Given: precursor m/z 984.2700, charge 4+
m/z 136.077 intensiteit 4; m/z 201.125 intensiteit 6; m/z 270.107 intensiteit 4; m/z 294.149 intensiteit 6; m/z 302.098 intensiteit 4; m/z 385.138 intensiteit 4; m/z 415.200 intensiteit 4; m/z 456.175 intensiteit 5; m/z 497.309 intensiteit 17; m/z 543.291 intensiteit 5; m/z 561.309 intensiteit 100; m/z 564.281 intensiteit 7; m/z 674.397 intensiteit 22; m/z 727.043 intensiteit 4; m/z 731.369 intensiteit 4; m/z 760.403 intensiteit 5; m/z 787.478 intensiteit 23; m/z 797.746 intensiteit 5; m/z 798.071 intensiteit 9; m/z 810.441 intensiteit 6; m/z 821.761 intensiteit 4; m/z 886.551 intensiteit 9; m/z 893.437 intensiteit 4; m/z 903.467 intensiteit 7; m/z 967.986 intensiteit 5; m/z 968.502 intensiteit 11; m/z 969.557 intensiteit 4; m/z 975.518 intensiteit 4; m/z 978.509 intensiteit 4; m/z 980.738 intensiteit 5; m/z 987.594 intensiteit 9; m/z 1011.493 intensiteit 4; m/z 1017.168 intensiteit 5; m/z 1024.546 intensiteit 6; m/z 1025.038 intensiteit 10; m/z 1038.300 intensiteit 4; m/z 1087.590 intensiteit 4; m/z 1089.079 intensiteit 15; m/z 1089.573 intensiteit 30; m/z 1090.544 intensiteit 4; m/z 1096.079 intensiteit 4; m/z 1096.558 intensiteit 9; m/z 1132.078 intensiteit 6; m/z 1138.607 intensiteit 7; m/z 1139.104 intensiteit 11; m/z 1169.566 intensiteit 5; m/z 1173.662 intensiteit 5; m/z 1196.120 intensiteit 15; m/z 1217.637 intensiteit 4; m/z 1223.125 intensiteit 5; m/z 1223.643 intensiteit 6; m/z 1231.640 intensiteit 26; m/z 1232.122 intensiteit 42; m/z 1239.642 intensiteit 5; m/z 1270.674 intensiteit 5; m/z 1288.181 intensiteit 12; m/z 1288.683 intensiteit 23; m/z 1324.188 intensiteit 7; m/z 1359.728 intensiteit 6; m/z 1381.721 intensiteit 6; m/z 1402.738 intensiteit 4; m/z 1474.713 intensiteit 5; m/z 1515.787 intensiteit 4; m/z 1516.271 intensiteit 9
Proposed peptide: VTPEHPVLVDKYLQGEELEVDAIADGETVLIPGIM[Oxidation]K, probability 99%
Mods: oxidation on M35
Formula: C176H285N41O58S
Calculated monoisotopic mass: 3933.0333 Da
Intensity explained: 67%
Backbone bonds with an ion: 21 of 35
Source protein: Carbamoyl phosphate synthase large chain (carB, A0A1M6BTE4)
Stretches of unproven order: V1-T2, P3-H5, P6-V7, L8-D10, K11-Q14, G15-E16, G26-E27, P32-I34, M35-K36
Peak identities: 561.309: y5 | 1089.573: b19^2+ M+1 | 1231.640: b22^2+ | 787.478: y7 | 1288.683: y12 | 674.397: y6 | 497.309: y5-CH4SO | 1196.120: b21^2+ | 1089.079: b19^2+ | 1288.181: b23^2+ | 1139.104: b20^2+ M+1 | 1516.271: b28-NH3^2+ | 886.551: y8 | 987.594: y9 | 903.467: b16^2+ | 1138.607: b20^2+ | 564.281: b5 | 1024.546: b18^2+ | 294.149: y2 | 1359.728: y13 | 201.125: b2 | 810.441: b14^2+ | 760.403: b7 | 1270.674: y12-H2O | 797.746: b21^3+ | 1173.662: y11 | 967.986: b17^2+ | 1223.125: b22-NH3^2+ | 1515.787: b28-H2O^2+ | 136.077: Imm-Y | 1087.590: b10 | 302.098: int DGE

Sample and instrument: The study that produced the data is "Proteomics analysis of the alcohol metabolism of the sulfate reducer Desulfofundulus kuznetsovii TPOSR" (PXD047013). In terms of species, the sample is from Desulfofundulus sp. TPOSR. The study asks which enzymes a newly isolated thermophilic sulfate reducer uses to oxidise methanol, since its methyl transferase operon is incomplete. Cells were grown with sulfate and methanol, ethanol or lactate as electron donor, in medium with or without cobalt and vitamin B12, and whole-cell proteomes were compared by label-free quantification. Sample details: strain: TPOSR (DSM 110707); genome: GCF_011393055.1; material: cells; treatment: lactate (20 mM) as electron donor; time: mid-exponential phase. Digestion enzyme: trypsin. Spectra were recorded on Orbitrap Exploris 480 using HCD fragmentation.